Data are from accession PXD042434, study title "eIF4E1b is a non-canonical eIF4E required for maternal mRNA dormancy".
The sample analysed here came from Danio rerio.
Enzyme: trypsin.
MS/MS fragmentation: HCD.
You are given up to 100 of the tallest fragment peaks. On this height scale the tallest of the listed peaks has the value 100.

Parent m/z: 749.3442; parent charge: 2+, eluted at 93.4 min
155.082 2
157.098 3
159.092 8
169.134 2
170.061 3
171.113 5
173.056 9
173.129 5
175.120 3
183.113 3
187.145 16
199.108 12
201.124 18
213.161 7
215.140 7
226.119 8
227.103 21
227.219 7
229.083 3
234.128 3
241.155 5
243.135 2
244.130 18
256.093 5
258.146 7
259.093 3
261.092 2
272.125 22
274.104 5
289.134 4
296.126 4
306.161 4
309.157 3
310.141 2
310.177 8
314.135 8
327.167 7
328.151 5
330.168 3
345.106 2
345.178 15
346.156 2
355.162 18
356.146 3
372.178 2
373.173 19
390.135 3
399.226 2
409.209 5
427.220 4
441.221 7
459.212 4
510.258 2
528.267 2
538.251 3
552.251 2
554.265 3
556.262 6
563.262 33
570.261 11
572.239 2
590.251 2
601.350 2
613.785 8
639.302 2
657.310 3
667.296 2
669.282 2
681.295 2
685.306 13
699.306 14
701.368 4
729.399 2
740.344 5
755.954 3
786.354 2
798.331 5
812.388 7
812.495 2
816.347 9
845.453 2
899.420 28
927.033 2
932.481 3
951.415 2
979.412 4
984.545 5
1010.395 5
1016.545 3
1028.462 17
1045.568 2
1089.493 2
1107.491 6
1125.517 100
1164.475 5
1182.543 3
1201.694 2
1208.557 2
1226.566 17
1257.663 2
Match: N(deam)GVTPESIEEMYK 95%
Modified residues: deamidation on N1 | Calculated mass: 1496.6705 Da | Share of listed intensity explained: 71% | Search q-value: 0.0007 | Protein match: Large ribosomal subunit protein uL18 (rpl5a, Q7ZUI0) | Protein positions: 229-241 | Neutral mass: 1496.674 Da
Ions assigned:
y2 310.177
y3 441.221
y4 570.261
y5 699.306
y6 812.388
y7 899.420
y8 1028.462
y9 1125.517
y9²⁺ 563.262
y10 1226.566
y10²⁺ 613.785
b2 173.056
b3 272.125
b4 373.173
y4-H2O 552.251
y5-H2O 681.295
y10-H2O 1208.557
b4-H2O 355.162
b4-NH3 356.146
a3 244.130
a4 345.178
prec-H2O²⁺ 740.344
internal-GV 157.098
internal-TP-CO 171.113
internal-VT-CO 173.129
internal-VT-H2O 183.113
internal-TP 199.108
internal-VT 201.124
internal-IE-CO 215.140
internal-PE 227.103
internal-IE 243.135
internal-GVT 258.146
internal-EE 259.093
internal-EM 261.092
internal-PES-H2O 296.126
internal-TPE-H2O 310.141
internal-PES 314.135
internal-TPE 328.151
internal-ESI 330.168
internal-IEE 372.178
internal-EEM 390.135
internal-VTPE 427.220
internal-ESIE 459.212
internal-PESIE 556.262
internal-PESIEE 685.306